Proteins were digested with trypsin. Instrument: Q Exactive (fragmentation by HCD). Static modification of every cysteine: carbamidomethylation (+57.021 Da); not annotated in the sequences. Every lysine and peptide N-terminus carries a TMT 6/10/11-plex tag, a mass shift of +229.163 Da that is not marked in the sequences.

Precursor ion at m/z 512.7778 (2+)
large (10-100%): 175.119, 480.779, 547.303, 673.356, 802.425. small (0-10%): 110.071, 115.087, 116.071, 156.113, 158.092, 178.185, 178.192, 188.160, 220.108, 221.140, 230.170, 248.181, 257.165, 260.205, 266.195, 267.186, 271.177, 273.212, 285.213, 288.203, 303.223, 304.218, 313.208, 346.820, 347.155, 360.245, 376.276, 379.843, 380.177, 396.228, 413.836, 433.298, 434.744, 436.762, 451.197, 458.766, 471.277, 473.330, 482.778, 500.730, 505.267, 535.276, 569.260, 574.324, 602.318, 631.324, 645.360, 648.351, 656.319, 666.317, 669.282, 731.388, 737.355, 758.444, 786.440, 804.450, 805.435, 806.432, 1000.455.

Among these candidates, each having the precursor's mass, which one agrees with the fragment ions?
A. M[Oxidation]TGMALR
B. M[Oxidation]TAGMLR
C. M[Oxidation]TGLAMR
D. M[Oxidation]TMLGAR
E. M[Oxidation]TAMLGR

Choice A, M[Oxidation]TGMALR.

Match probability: 99%
Annotation:
y(1)	175.119
y(2)	288.203
y(5)	547.303
y(6)	648.351
b(3)	535.276
b(4)	666.317
b(5)	737.355
y(1)-NH3	158.092
y(2)-NH3	271.177
y(6)-NH3	631.324
b(3)-CH4SO	471.277
b(4)-CH4SO	602.318
b(5)-CH4SO	673.356
b(6)-CH4SO	786.440
parent-CH4SO++	480.779
whole tag	230.170